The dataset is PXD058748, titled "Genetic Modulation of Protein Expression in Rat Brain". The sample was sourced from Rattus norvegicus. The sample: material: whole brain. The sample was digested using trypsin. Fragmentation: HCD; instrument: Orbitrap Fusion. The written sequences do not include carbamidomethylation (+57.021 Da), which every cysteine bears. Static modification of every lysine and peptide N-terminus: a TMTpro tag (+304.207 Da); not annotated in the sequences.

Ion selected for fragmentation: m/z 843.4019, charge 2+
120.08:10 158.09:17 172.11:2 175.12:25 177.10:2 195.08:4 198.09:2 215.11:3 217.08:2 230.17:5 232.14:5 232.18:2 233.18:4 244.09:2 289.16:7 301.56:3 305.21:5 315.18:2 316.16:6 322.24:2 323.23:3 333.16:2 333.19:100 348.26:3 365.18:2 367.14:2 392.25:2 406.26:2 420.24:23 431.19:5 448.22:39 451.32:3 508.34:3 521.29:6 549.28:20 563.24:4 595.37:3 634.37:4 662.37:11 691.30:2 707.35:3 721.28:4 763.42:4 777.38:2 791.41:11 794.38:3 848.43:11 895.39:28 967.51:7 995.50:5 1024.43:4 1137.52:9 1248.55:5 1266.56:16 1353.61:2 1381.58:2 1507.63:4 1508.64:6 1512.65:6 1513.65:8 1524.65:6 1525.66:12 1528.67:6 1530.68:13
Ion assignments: [(175.12, "y1"), (232.14, "y2"), (333.19, "y3"), (448.22, "y4"), (563.24, "y5"), (691.30, "y6"), (895.39, "y8"), (1024.43, "y9"), (1137.52, "y10"), (1266.56, "y11"), (420.24, "b1"), (549.28, "b2"), (662.37, "b3"), (791.41, "b4"), (848.43, "b5"), (995.50, "b6"), (1353.61, "b9"), (158.09, "y1-NH3"), (215.11, "y2-NH3"), (315.18, "y3-H2O"), (316.16, "y3-NH3"), (431.19, "y4-NH3"), (1248.55, "y11-H2O"), (392.25, "a1"), (521.29, "a2"), (634.37, "a3"), (763.42, "a4"), (967.51, "a6"), (217.08, "int(DT)"), (244.09, "int(QD)"), (333.16, "int(GFQ)"), (120.08, "imm(F)"), (305.21, "tag ion")]
ID: DELEGFQDDTGR
Est. probability: 0.99
Chemical formula: C64[13C]7H109N17[15N]2O28; Precursor error: +1.6 ppm; Matched intensity: 75%; Bond coverage: 11 of 11; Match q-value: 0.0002